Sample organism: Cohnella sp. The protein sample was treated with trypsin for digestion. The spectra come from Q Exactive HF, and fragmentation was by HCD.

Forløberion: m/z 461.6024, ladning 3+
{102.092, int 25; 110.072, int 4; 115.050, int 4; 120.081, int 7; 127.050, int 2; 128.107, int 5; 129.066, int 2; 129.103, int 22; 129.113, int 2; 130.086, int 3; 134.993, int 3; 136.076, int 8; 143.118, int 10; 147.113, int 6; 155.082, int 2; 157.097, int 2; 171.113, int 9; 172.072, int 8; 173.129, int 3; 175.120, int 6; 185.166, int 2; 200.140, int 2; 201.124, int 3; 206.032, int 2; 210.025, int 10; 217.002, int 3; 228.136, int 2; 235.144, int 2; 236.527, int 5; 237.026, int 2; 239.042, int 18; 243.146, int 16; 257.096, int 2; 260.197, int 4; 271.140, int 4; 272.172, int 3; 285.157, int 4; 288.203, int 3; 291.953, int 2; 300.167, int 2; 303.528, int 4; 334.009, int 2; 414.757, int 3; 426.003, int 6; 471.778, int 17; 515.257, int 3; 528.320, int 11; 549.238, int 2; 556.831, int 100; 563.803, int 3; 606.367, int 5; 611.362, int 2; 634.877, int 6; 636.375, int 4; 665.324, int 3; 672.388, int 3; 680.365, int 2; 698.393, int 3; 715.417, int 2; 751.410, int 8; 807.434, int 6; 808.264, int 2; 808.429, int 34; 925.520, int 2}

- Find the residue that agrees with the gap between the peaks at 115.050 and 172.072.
  Difference 57.022, in line with glycine (G) (residue mass 57.021).

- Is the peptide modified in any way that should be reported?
  No modifications to list.

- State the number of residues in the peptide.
  Number of residues: 14.

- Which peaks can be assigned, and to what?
  115.05 b2+
129.11 R immonium
172.07 b3+
175.12 y1+
243.15 a4+
271.14 b4+
272.17 y2+
285.16 internal-GIN
414.76 y7++
471.78 y8++
528.32 y9++
556.83 y10++
606.37 y11++
611.36 y5-NH3+
634.88 y12++
698.39 y6-NH3+
715.42 y6+
925.52 y8-NH3+

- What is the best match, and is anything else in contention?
  1) GGGVGINLSSLRPR 0.99

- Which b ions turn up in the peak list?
  b2, b3 and b4.

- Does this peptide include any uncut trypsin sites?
  No site was missed.

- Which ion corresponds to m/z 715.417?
  Ion: y6+. m/z: 715.417. Corresponds to the last 6 residues (SSLRPR), charge 1+.

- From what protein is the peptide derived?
  Vitamin B12-dependent ribonucleotide reductase (DFP98_101130, A0A3D9KSL9, Cohnella phaseoli), residues 173 to 186 (other genes whose proteins hold it: 1).